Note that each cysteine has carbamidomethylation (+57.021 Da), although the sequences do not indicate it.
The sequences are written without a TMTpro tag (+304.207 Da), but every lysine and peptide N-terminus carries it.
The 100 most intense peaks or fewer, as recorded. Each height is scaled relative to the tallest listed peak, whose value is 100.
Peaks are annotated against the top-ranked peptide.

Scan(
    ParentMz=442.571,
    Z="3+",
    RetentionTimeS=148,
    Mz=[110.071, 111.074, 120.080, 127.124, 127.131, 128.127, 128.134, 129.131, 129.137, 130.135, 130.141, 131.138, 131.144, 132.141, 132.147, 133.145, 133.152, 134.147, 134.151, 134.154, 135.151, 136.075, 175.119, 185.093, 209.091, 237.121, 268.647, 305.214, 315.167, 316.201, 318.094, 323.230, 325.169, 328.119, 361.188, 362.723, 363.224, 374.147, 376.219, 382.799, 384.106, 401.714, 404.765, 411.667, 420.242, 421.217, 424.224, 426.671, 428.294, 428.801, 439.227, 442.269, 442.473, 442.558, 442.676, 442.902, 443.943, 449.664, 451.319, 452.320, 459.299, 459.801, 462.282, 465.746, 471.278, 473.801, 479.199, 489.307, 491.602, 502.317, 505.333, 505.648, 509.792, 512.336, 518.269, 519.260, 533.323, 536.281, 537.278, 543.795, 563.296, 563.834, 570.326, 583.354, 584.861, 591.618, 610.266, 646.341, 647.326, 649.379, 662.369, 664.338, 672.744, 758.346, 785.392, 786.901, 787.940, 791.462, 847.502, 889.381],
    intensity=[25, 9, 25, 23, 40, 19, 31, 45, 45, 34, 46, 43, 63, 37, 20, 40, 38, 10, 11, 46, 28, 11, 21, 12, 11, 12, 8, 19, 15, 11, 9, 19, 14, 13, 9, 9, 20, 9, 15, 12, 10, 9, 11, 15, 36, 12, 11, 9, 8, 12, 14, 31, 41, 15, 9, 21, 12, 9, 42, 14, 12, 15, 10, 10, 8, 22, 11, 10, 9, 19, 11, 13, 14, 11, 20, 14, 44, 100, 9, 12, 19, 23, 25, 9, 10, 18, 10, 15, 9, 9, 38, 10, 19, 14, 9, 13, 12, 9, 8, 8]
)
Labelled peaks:
m/z 127.124: tag reporter
m/z 127.131: tag reporter
m/z 128.127: tag reporter
m/z 128.134: tag reporter
m/z 129.131: tag reporter
m/z 129.137: tag reporter
m/z 130.135: tag reporter
m/z 130.141: tag reporter
m/z 131.138: tag reporter
m/z 131.144: tag reporter
m/z 132.141: tag reporter
m/z 132.147: tag reporter
m/z 133.145: tag reporter
m/z 133.152: tag reporter
m/z 134.147: tag reporter
m/z 134.151: tag reporter
m/z 134.154: tag reporter
m/z 135.151: tag reporter
m/z 136.075: immonium Y
m/z 175.119: y1
m/z 268.647: y4++
m/z 305.214: whole tag
m/z 420.242: b1
m/z 421.217: y3-H2O
m/z 439.227: y3
m/z 505.333: a2
m/z 518.269: y4-H2O
m/z 519.260: y4-NH3
m/z 533.323: b2
m/z 536.281: y4
m/z 646.341: y5-H2O
m/z 647.326: y5-NH3
m/z 662.369: b3
m/z 664.338: y5
Peptide candidates:
  DLEQPTYR (very strong)
Modified residues: only the fixed ones; Theoretical neutral mass: 1324.6948 Da; Matched intensity: 52%; Bond coverage: 6 of 7; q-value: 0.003; Neutral mass: 1324.691 Da; Order not fixed by the main ion series: T6-Y7

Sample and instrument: Sample species: Homo sapiens. Sample details: run type: fraction series; material: spinal cord tissue; extract: high-pH reversed-phase peptide fraction; fraction: 43. The sample was digested using trypsin. The spectra come from Orbitrap Astral, and fragmentation was by HCD.